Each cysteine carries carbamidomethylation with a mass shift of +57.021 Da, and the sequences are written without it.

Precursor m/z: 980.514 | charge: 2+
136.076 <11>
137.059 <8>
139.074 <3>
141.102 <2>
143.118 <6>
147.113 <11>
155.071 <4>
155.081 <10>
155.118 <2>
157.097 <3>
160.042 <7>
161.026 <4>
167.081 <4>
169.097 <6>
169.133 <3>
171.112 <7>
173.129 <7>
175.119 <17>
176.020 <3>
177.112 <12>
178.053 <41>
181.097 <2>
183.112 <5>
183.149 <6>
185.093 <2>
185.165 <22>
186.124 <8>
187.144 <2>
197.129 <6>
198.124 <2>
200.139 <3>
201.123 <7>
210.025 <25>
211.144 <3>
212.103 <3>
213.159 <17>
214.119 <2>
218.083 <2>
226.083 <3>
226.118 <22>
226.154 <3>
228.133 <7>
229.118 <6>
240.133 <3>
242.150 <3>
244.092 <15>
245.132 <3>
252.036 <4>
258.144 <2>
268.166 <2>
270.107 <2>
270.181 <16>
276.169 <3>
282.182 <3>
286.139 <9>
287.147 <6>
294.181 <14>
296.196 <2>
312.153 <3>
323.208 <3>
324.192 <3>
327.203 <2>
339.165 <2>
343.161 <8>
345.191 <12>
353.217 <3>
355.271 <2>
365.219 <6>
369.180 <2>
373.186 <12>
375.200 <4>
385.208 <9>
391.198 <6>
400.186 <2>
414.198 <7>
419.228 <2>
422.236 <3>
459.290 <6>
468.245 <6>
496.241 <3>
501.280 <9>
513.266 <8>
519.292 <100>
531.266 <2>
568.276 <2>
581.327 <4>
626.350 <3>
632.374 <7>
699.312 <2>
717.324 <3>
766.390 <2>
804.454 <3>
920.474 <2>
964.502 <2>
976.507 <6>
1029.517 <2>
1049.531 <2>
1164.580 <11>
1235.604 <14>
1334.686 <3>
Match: IVGLDQVAGMGDTALPGAFK (secure, 99%)
Molecular formula: C87H142N22O27S; Calculated mass: 1959.0135 Da; Explained intensity: 45%; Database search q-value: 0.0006; Order taken from the database: I1-V2, L4-Q6, G9-M10, G11-D12, T13-A14
Labelled peaks: 147.113 -> y1, 185.165 -> a2, 213.159 -> b2, 226.118 -> int. PGA, 228.133 -> int. VAG, 268.166 -> int. LPG, 270.181 -> b3, 276.169 -> y2-H2O, 282.182 -> int. ALP, 286.139 -> int. GLD, 294.181 -> y2, 343.161 -> int. DQV, 365.219 -> y3, 373.186 -> int. PGAF, 385.208 -> int. VGLD, 414.198 -> int. GLDQ, 422.236 -> y4, 519.292 -> y5, 626.350 -> b6, 632.374 -> y6, 804.454 -> y8, 976.507 -> y10, 1164.580 -> y12, 1235.604 -> y13, 1334.686 -> y14

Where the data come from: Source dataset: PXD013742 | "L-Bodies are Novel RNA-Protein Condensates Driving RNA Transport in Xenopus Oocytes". Organism: Xenopus laevis. Experimental condition: material: oocyte lysate, cross-linked, size-exclusion void-volume fractions; time: stage II oocyte. For digestion, trypsin was used. Run on Q Exactive.